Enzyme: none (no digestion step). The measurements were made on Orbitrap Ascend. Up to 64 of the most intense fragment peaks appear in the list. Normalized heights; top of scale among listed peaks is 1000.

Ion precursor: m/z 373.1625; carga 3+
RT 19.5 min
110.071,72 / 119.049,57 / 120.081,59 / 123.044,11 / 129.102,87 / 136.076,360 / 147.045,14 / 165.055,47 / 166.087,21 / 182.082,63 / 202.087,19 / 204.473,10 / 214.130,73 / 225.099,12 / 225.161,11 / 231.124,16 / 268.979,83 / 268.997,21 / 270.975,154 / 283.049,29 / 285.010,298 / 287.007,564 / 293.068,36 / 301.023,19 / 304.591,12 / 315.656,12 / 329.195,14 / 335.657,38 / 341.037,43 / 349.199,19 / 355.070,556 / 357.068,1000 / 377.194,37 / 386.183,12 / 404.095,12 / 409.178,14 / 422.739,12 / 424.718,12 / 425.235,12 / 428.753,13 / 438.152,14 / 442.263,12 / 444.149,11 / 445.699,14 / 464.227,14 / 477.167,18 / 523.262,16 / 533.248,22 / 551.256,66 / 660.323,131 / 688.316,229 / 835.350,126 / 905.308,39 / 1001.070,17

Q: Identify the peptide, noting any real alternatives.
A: RGYSSHM[Oxidation]TY - confident

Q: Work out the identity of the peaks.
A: 182.082: y1, 214.130: b2, 377.194: b3, 464.227: b4, 551.256: b5, 688.316: b6, 835.350: b7, 533.248: b5-H2O, 335.657: b6-H2O++, 409.178: b7-H2O++, 349.199: a3, 523.262: a5, 660.323: a6, 110.071: imm(H), 136.076: imm(Y)

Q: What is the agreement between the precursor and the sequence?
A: The error is -0.2 ppm relative to the theoretical m/z of 373.1626.

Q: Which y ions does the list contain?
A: y1.

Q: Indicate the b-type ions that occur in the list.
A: b2, b3, b4, b5, b6 and b7.

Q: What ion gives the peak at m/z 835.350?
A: The ion b7 gives the peak at m/z 835.350; it corresponds to the first 7 residues (RGYSSHM), charge 1+.